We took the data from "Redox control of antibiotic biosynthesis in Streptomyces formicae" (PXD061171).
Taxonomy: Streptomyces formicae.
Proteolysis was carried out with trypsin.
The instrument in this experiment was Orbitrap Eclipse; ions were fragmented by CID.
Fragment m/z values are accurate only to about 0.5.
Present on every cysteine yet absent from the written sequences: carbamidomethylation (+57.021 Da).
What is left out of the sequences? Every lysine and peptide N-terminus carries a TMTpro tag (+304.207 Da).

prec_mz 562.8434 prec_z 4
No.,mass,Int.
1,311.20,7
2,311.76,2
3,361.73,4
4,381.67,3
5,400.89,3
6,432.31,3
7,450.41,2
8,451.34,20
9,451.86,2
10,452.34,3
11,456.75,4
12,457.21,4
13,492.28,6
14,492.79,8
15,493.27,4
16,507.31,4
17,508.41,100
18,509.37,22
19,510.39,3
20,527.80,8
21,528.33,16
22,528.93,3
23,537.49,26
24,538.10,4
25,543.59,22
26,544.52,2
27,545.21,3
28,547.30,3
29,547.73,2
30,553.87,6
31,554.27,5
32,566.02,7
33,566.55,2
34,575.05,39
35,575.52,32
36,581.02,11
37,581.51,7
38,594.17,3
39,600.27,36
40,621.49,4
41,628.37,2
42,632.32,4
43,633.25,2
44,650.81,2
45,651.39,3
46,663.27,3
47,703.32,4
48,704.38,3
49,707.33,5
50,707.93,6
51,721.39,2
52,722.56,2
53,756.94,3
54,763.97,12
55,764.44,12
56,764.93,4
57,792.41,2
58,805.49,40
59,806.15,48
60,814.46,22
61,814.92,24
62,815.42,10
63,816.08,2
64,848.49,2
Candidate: TEQVGIRPDILTLGK (secure, 99%)
Modified residues: only the fixed ones
Chemical formula: C88[13C]14H176N22[15N]4O29
Precursor mass error: -0.1 ppm
Matched intensity: 36%
Source protein: Acetylornithine aminotransferase (KY5_0302, A0A291Q0Q5)
Identified fragments: [(451.34, "y1"), (507.31, "a2"), (508.41, "y2"), (509.37, "y2 iso1"), (581.02, "y8++"), (621.49, "y3"), (663.27, "b3"), (764.44, "b11++"), (805.49, "b12-H2O++"), (814.92, "b12++")]